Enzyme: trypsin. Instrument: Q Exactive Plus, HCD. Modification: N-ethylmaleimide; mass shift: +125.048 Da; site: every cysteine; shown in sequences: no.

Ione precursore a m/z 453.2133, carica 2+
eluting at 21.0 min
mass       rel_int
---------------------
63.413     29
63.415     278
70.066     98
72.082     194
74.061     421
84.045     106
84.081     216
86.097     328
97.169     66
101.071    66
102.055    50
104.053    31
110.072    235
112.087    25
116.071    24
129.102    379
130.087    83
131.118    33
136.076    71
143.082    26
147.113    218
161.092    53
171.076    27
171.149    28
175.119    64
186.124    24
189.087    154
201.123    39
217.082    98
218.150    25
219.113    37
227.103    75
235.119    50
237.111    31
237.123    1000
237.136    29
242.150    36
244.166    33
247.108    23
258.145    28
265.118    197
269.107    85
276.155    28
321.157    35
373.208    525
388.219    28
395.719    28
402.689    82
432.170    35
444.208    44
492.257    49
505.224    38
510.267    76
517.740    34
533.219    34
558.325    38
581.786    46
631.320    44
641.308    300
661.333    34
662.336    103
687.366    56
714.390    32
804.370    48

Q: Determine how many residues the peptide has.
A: It contains 7 residues.

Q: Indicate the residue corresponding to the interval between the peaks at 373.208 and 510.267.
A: The difference is 137.059, which corresponds to histidine (H), residue mass 137.059.

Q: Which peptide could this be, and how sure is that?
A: {"TYMHPEK": 0.99}

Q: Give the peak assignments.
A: 237.123 [a2] | 373.208 [y3] | 74.061 [a1] | 129.102 [y1-H2O] | 641.308 [y5] | 110.072 [Imm-H] | 147.113 [y1] | 84.081 [Imm-K-NH3] | 265.118 [b2] | 84.045 [Imm-E-H2O] | 70.066 [Imm-P] | 269.107 [internal-MH] | 130.087 [y1-NH3] | 402.689 [y6++] | 510.267 [y4] | 227.103 [internal-PE] | 136.076 [Imm-Y] | 102.055 [Imm-E] | 235.119 [internal-HP] | 492.257 [y4-H2O] | 804.370 [y6] | 444.208 [p-H2O++] | 505.224 [a4] | 432.170 [internal-YMH] | 321.157 [y5++] | 533.219 [b4] | 104.053 [Imm-M] | 258.145 [y2-H2O] | 276.155 [y2] | 247.108 [b2-H2O]

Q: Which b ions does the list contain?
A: b2 and b4.

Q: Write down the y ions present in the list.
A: y1, y2, y3, y4, y5 and y6.

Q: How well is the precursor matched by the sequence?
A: The calculated m/z equals 453.2129; accordingly, the error equals +0.8 ppm.

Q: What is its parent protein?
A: Fatty acid synthase (FASN1, B7Z001), residues 1908 to 1914.